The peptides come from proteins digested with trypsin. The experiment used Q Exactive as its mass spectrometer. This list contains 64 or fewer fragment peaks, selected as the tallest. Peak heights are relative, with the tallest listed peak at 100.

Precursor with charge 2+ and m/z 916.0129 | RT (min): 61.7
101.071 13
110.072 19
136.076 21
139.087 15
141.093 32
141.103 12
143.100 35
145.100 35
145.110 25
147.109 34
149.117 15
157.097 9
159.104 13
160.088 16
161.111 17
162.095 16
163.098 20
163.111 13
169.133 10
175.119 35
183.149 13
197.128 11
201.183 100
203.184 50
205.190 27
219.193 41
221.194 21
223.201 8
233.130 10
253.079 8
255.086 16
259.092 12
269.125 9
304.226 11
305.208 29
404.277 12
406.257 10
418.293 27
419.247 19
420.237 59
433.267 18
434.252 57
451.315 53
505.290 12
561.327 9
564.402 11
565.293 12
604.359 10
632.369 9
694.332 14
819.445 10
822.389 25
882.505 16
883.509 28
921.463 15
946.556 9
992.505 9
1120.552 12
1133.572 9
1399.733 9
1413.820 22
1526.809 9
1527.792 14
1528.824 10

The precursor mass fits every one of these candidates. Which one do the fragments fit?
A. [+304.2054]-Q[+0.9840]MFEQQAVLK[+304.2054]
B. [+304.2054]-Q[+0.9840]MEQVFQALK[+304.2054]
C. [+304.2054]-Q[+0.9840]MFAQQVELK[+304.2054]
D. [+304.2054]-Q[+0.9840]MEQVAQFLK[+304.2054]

(D)
Matching b and y ions: 4 for A, 7 for B, 4 for C and 9 for D.

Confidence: near certain, 98%
Fragment assignments:
| m/z | ion |
|---|---|
| 451.315 | y1 |
| 564.402 | y2 |
| 434.252 | b1 |
| 565.293 | b2 |
| 694.332 | b3 |
| 822.389 | b4 |
| 921.463 | b5 |
| 992.505 | b6 |
| 1120.552 | b7 |
| 406.257 | a1 |
| 101.071 | Q immonium |
| 305.208 | cleaved tag |